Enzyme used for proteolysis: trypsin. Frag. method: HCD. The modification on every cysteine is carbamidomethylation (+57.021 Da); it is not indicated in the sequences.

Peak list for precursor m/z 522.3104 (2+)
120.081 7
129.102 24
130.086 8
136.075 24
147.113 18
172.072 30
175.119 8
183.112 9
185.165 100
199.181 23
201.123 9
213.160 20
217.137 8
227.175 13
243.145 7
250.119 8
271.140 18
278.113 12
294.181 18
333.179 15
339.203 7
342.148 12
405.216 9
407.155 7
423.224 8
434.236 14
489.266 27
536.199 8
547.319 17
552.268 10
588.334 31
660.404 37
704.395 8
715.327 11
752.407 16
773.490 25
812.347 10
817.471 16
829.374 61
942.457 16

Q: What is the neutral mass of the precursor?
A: 1042.606 Da, from (m/z − 1.00728) × 2.

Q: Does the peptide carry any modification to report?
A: None to report.

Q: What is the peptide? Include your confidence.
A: GNVILIGTTR (0.90)

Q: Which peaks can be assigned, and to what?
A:
175.119  y1+
434.236  y4+
547.319  y5+
660.404  y6+
773.490  y7+
172.072  b2+
271.140  b3+
243.145  a3+
Probable second peptide in the scan: VINYEEFK/2 at m/z 521.26, with y1+ 147.113, b2+ 213.160, y2+ 294.181, y3+ 423.224, y4+ 552.268, y5+ 715.327, y6+ 829.374, y7+ 942.457